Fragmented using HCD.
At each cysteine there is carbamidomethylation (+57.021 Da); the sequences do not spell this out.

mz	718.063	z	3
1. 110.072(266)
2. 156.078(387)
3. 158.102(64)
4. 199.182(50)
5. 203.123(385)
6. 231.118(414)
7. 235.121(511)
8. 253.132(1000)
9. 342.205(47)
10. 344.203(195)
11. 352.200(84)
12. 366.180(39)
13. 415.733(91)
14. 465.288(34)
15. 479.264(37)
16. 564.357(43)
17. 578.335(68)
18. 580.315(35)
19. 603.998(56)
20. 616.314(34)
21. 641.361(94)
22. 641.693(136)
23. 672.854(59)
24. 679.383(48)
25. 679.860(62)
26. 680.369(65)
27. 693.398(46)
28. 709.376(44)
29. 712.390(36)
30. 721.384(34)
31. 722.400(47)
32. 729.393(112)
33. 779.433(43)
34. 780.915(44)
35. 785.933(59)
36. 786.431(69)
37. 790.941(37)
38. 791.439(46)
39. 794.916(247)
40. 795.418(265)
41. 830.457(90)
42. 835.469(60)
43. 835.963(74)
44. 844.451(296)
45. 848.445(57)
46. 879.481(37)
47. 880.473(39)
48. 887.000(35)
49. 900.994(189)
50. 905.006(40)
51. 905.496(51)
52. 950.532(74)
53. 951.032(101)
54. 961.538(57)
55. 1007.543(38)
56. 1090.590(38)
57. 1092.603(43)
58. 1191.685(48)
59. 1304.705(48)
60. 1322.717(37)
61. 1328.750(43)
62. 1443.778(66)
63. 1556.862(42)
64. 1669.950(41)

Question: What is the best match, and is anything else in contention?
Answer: {"MVIIDHGLQTLTHEVIVPH": 0.99}

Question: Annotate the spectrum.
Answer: {"imm H": 110.07, "y1": 156.08, "a2": 203.12, "b2": 231.12, "y2-H2O": 235.12, "y2": 253.13, "int(IID)": 342.21, "b3": 344.20, "y3": 352.20, "int(IDH)": 366.18, "y7(2+)": 415.73, "y4": 465.29, "int(IIDH)": 479.26, "y5": 564.36, "y17(3+)": 641.36, "y17(3+) 13C": 641.69, "y6": 693.40, "b6": 709.38, "p-NH3(3+)": 712.39, "b13-H2O(2+)": 721.38, "y14(2+)": 790.94, "y14(2+) 13C": 791.44, "b14(2+)": 794.92, "b14(2+) 13C": 795.42, "y7": 830.46, "b15(2+)": 844.45, "y15(2+)": 848.45, "b8": 879.48, "b16(2+)": 900.99, "b17(2+)": 950.53, "b17(2+) 13C": 951.03, "y17(2+)": 961.54, "b9": 1007.54, "b12-H2O": 1304.71, "b12": 1322.72}